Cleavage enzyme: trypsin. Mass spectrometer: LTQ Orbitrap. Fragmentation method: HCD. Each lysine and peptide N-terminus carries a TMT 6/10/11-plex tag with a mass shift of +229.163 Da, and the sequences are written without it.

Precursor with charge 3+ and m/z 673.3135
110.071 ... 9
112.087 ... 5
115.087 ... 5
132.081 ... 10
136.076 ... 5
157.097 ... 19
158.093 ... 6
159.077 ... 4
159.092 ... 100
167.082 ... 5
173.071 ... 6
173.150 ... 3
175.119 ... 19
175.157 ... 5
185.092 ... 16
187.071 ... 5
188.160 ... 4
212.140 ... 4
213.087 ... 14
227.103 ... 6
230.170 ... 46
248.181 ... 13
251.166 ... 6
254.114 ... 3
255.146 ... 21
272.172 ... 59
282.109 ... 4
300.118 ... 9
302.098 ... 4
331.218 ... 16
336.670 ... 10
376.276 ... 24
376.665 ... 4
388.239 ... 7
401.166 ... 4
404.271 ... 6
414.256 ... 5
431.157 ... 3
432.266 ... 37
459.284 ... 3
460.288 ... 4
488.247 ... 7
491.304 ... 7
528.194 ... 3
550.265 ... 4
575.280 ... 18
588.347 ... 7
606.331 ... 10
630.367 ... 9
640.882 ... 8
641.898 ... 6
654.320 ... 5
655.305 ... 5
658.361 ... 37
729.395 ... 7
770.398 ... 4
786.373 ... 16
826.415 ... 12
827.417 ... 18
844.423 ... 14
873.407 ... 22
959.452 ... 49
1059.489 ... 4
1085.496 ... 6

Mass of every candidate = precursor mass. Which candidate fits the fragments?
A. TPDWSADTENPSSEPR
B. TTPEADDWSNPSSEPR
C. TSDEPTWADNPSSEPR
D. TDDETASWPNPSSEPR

B fits best. Ion types: b and y; matched: 7 for A, 14 for B, 7 for C and 7 for D.

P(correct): 0.99
Matched peaks:
  175.119 y1
  272.172 y2
  488.247 y4
  575.280 y5
  336.670 y6++
  786.373 y7
  873.407 y8
  1059.489 y9
  331.218 b1
  432.266 b2
  658.361 b4
  729.395 b5
  844.423 b6
  959.452 b7
  158.093 y1-NH3
  255.146 y2-NH3
  654.320 y6-H2O
  655.305 y6-NH3
  414.256 b2-H2O
  826.415 b6-H2O
  404.271 a2
  630.367 a4
  157.097 PS-CO internal
  159.077 AD-CO internal
  167.082 PS-H2O internal
  185.092 PS internal
  187.071 AD internal
  227.103 PE internal
  302.098 ADD internal
  401.166 PSSE internal
  528.194 PEADD internal
  112.087 immonium R-NH3
  159.092 immonium W
  230.170 whole tag